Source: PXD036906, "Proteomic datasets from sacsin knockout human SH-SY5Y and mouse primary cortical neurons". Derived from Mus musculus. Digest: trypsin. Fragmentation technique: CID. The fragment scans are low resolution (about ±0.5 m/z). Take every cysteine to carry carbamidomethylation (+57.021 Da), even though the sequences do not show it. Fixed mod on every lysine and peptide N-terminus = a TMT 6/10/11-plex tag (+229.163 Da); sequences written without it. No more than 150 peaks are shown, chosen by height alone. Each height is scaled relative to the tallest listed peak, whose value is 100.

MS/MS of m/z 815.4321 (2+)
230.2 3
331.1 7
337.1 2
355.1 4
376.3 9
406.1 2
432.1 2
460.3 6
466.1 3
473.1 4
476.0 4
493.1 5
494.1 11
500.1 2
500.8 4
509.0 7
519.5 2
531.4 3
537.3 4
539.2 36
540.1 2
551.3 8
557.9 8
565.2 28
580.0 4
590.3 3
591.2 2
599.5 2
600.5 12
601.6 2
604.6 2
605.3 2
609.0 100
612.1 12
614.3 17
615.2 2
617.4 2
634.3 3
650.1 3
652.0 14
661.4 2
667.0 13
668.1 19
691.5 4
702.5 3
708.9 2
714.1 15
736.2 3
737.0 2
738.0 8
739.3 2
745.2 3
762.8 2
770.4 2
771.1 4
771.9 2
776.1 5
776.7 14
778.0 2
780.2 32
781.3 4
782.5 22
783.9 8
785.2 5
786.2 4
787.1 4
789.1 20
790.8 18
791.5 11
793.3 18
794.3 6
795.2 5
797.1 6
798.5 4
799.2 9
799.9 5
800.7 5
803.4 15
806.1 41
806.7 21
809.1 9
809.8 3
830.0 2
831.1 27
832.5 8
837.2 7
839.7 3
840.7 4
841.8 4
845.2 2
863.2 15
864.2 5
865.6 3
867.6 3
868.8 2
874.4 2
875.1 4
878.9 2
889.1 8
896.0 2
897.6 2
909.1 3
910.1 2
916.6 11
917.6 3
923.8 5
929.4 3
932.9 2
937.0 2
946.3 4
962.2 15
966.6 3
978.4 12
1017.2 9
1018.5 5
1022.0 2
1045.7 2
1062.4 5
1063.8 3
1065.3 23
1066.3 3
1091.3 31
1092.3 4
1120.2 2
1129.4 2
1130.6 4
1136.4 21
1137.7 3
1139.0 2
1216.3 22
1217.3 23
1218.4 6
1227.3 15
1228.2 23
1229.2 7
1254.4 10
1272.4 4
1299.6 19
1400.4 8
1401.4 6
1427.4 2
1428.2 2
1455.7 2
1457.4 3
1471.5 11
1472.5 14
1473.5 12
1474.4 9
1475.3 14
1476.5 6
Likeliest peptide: TYASFYEYK (high, 99%)
Modified residues: only the fixed ones
Elemental formula: C73[13C]8H114N12[15N]2O21
Monoisotopic mass: 1628.8492 Da
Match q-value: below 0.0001
Source protein: NACHT and WD repeat domain-containing protein 2 (Nwd2, Q6P5U7)
Residues: 382-390
Residues the ladder does not order: none
Peak labels: 376.3 = y1 | 539.2 = y2 | 668.1 = y3 | 831.1 = y4 | 978.4 = y5 | 1065.3 = y6 | 1136.4 = y7 | 1299.6 = y8 | 331.1 = b1 | 494.1 = b2 | 565.2 = b3 | 652.0 = b4 | 799.2 = b5 | 962.2 = b6 | 1091.3 = b7 | 1254.4 = b8 | 476.0 = b2-H2O | 466.1 = a2 | 806.1 = prec-H2O^2+ | 540.1 = y2 isotope | 1066.3 = y6 isotope | 1092.3 = b7 isotope